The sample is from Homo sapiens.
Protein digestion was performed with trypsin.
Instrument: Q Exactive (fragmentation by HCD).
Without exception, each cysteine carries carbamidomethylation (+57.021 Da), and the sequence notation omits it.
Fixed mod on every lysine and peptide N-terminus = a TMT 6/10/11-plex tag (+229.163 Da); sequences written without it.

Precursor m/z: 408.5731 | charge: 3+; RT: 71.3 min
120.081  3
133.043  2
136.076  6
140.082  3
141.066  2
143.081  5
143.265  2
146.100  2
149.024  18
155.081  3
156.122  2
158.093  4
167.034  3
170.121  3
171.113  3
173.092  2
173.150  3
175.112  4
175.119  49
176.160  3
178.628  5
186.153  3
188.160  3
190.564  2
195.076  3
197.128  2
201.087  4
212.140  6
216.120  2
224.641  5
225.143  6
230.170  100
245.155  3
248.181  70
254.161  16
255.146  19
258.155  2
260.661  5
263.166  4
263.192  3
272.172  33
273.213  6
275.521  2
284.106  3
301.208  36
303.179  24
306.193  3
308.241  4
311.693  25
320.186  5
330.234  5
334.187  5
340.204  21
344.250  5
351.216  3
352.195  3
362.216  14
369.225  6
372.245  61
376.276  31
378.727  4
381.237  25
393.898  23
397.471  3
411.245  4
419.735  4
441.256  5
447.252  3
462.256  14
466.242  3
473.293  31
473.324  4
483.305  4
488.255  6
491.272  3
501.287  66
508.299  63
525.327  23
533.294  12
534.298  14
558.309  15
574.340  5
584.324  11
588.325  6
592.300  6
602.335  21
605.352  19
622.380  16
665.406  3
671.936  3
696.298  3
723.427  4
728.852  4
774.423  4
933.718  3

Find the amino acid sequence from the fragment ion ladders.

Precursor m/z 408.5731, charge 3+, neutral mass 1222.697 Da.

Take water plus a proton (19.018) as the start and read the y series from the C-terminus:
y1 175.119: +156.101 = R
y2 272.172: +97.053 = P
y4 525.327: +253.155 = possibly P + R
y5 622.380: +97.053 = P
y6 723.427: +101.047 = T
The gap from the last y ion to the whole peptide (MH+) is 500.28, which corresponds to possibly D + R, after taking off the terminal +229.16

We read the b series from the N-terminus, starting from a proton (1.007):
b1 301.208: +300.201 = A with the terminal +229.16
b2 372.245: +71.037 = A
b3 501.287: +129.042 = E
b4 602.335: +101.048 = T

From these steps alone: AAETP[253.155 Da]PR.

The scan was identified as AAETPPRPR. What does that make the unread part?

Gap 253.155 -> PR (253.154)
The peptide's calculated mass is 1222.699 Da.

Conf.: 99%
Fragment matches:
y1+ 175.12
y2+ 272.17
y4+ 525.33
y4++ 263.17
y5+ 622.38
y5++ 311.69
y6+ 723.43
y6++ 362.22
y8++ 462.26
b1+ 301.21
b2+ 372.25
b3+ 501.29
b4+ 602.34
y1-NH3+ 158.09
y2-H2O+ 254.16
y2-NH3+ 255.15
y3-NH3+ 411.25
y4-NH3+ 508.30
y5-NH3+ 605.35
y5-NH3++ 303.18
b4-H2O+ 584.32
a1+ 273.21
a2+ 344.25
a3+ 473.29
a4+ 574.34
internal-AE-CO 173.09
internal-AE 201.09
internal-PPR 351.22
whole tag 230.17